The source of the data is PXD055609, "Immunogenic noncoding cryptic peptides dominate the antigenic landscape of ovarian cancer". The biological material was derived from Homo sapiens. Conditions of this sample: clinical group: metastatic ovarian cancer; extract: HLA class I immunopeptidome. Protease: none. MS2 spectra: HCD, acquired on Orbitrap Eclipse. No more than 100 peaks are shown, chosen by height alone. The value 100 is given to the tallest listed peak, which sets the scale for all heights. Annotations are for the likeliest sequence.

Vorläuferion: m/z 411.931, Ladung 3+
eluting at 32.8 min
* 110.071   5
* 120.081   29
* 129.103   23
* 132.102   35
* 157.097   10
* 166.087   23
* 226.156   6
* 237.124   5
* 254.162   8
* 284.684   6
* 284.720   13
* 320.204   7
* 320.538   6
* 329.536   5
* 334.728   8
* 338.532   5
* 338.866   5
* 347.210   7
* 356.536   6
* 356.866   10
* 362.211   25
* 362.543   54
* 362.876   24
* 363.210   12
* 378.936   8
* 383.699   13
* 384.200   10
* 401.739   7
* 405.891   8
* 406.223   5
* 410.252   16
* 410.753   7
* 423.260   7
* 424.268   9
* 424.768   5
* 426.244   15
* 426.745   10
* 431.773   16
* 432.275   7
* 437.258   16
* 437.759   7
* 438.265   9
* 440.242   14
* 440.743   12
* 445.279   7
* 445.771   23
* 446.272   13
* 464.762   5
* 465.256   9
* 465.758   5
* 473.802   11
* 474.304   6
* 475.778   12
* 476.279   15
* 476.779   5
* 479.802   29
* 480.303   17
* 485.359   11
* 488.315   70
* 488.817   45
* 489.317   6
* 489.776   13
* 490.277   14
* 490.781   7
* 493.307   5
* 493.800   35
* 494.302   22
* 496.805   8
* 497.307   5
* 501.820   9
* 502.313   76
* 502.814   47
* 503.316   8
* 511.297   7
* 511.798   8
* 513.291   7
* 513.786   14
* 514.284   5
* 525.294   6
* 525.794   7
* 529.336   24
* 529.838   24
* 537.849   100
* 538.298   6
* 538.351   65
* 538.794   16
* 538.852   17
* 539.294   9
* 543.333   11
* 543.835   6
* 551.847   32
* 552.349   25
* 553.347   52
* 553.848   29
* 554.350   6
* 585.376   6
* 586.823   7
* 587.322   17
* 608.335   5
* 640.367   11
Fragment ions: y1 (132.102), y6++ (334.728), y10++ (553.347), b2 (226.156), b7++ (410.252), b8++ (445.771), b9++ (502.313), b10++ (551.847), b7-NH3++ (401.739), b8-NH3++ (437.258), b9-H2O++ (493.307), b9-NH3++ (493.800), b10-NH3++ (543.333), b7++ isotope (410.753), b8-NH3++ isotope (437.759), b8++ isotope (446.272), b9-NH3++ isotope (494.302), b9++ isotope (502.814), b9++ 2nd isotope (503.316), b10-NH3++ isotope (543.835), b10++ isotope (552.349), y10++ isotope (553.848), y10++ 2nd isotope (554.350)
Rank 1: KPRSPPRALVL (0.99)
Mods: none
Calculated monoisotopic mass: 1232.7717 Da
Explained intensity: 31%
Bond coverage: 7 of 10
Precursor neutral mass: 1232.771 Da
Order taken from the database: R3-P5, P6-R7